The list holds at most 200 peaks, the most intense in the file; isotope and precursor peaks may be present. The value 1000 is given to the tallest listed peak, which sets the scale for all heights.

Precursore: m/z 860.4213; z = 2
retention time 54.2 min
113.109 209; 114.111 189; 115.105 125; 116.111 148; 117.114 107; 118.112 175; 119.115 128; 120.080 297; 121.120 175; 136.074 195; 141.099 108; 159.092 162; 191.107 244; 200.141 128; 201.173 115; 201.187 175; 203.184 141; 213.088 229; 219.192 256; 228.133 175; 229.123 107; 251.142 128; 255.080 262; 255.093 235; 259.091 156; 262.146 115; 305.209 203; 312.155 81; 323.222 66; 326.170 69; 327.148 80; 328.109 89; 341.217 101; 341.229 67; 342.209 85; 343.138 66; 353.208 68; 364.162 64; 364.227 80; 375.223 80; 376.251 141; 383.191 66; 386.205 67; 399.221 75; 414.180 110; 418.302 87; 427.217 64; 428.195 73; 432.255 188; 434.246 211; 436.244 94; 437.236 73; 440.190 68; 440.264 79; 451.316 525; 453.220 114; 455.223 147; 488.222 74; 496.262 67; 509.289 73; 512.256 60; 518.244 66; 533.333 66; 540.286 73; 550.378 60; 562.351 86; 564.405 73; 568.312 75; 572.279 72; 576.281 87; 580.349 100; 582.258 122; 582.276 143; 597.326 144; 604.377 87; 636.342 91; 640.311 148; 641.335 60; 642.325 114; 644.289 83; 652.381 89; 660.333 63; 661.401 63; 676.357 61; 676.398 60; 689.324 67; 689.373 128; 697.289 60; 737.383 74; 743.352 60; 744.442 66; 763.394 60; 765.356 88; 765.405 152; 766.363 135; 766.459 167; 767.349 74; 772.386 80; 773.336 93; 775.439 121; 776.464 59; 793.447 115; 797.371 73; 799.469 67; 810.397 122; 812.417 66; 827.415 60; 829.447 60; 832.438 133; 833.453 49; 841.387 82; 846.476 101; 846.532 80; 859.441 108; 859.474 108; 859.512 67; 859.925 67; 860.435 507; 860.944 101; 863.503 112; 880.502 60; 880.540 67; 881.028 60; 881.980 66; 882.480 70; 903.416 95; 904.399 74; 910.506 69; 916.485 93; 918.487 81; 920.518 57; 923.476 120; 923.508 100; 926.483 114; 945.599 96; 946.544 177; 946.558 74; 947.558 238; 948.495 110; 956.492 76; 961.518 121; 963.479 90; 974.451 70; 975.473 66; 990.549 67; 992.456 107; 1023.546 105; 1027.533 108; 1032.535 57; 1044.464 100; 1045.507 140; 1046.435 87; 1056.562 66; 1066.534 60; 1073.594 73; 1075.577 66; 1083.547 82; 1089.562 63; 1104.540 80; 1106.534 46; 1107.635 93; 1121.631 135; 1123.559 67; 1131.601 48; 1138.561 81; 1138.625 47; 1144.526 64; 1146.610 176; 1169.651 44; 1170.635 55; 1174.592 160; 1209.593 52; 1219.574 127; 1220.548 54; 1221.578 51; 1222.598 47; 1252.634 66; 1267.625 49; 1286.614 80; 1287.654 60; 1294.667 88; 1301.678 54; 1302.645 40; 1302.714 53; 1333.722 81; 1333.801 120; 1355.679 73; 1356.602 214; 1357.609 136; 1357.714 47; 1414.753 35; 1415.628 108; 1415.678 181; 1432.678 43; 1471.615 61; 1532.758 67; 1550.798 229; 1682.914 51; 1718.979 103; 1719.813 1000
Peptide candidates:
  [iTRAQ8plex]-EYAELLDEFMR (prob. 0.90)
Mods: an iTRAQ 8-plex tag on the N-terminus; Formula: C70[13C]7H118N17[15N]O24S; Matched intensity: 15%; Bond coverage: 7 of 10; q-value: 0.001; Measured neutral mass: 1718.828 Da; Stretches of unproven order: A3-E4, F9-R11
Peaks accounted for: 860.435 [prec++], 113.109 [reporter], 136.074 [imm(Y)], 114.111 [reporter], 118.112 [reporter], 121.120 [reporter], 116.111 [reporter], 597.326 [b2], 582.276 [y4], 119.115 [reporter], 115.105 [reporter], 810.397 [y6], 923.476 [y7], 453.220 [y3], 117.114 [reporter], 1023.546 [b6], 860.944 [prec++ isotope], 1286.614 [y10], 910.506 [b5], 1123.559 [y9], 518.244 [y8-NH3++], 1267.625 [b8], 1138.625 [b7], 1106.534 [y9-NH3]

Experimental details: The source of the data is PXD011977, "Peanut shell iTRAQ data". organism=Arachis hypogaea. The sample: run type: fraction series; material: shell; extract: high-pH reversed-phase peptide fraction; itraq channels: mixed treatment conditions. Digestion protease: trypsin. The mass spectrometer was TripleTOF 5600.